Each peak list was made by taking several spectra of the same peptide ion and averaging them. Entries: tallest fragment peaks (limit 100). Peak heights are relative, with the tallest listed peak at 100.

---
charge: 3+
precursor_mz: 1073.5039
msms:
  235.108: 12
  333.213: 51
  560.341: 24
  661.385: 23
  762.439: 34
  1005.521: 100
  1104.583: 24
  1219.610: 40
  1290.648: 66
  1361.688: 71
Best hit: GNDTDTYALKDTN(deam)GNLYAADVNETTGAVSVK
Conf.: 60%
Could also be: GN(deam)DTDTYALKDTNGNLYAADVNETTGAVSVK (15%); GNDTDTYALKDTNGN(deam)LYAADVNETTGAVSVK (10%)
Positional isomers that this scan does not fully resolve.
Protein: Flagellin (fliC, P04949); Taxon: Escherichia coli
Matched peaks, taking the likeliest candidate: 235.108 int. YA | 333.213 y3 | 560.341 y6 | 661.385 y7 | 762.439 y8 | 1005.521 y10 | 1104.583 y11 | 1219.610 y12 | 1290.648 y13 | 1361.688 y14

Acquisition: This sample is of Escherichia coli origin. Fragmentation was carried out by HCD.